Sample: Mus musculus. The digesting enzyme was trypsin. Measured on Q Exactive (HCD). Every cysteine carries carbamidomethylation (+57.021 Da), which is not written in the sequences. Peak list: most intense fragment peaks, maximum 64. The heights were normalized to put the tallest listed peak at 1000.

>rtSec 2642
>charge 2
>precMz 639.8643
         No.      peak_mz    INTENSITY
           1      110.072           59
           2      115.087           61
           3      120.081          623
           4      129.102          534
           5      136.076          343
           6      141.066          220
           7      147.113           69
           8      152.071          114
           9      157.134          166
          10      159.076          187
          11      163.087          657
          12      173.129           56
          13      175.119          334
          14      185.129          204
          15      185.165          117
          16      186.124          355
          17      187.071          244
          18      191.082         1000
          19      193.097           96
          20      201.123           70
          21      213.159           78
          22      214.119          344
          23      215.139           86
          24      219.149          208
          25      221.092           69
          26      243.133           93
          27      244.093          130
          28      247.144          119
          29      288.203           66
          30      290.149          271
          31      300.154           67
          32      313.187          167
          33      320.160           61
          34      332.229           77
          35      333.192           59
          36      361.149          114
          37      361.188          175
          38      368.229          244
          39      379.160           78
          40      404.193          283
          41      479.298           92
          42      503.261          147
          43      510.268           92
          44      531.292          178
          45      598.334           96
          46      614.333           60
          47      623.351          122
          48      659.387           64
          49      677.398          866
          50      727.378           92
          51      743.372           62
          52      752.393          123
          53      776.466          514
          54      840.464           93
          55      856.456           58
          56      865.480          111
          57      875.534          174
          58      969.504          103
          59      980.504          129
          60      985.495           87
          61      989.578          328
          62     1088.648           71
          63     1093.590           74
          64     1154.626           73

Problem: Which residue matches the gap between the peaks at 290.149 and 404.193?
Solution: Peak-to-peak difference 114.044; matches asparagine (N), residue mass 114.043.

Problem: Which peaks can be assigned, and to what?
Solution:
ion	m/z
imm. F	120.081
y1-18	129.102
y1	147.113
a1	163.087
int GK	186.124
b1	191.082
int VN	214.119
b2	290.149
int VNV	313.187
y3	332.229
int FGK	333.192
b3	404.193
y4	479.298
b4	503.261
int PTFGK	531.292
y6-18	659.387
y6	677.398
y7	776.466
y8	875.534
y9	989.578
y10	1088.648

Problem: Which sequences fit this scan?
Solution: (+43.01)-FVNVVPTFGKK (90%)

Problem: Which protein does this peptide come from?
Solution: Ubiquitin-like FUBI-ribosomal protein eS30 fusion protein (Fau, P62862), residues 116 to 126.

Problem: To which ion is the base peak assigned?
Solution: The ion b1 accounts for m/z 191.082: the first residue (F), charge 1+.

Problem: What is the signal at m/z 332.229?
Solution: At m/z 332.229: y3, corresponding to the last 3 residues (GKK), charge 1+.